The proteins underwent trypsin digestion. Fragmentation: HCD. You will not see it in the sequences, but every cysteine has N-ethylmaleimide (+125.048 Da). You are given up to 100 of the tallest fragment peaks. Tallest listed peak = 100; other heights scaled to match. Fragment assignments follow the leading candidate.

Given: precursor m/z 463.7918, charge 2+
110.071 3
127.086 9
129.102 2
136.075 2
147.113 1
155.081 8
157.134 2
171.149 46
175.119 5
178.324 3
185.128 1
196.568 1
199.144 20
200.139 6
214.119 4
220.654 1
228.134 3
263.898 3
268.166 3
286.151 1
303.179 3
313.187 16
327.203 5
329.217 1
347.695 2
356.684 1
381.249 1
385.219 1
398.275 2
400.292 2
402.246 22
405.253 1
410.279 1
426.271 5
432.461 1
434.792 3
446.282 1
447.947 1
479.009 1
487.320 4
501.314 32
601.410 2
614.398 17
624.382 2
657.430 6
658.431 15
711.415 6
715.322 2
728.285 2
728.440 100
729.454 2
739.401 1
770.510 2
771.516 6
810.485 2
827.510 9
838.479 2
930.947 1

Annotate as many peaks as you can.
175.119 (y1 +R); 303.179 (y2 +Q); 402.246 (y3 +V); 501.314 (y4 +V); 614.398 (y5 +L); 728.440 (y6 +N); 827.510 (y7 +V); 199.144 (b2 +VV); 313.187 (b3 +N); 426.271 (b4 +L); 286.151 (y2-NH3); 385.219 (y3-NH3); 711.415 (y6-NH3); 810.485 (y7-NH3); 171.149 (a2); 398.275 (a4); 200.139 (NL-CO internal); 214.119 (VN internal); 228.134 (NL internal); 327.203 (VNL internal)

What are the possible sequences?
{"VVNLVVQR": 0.99}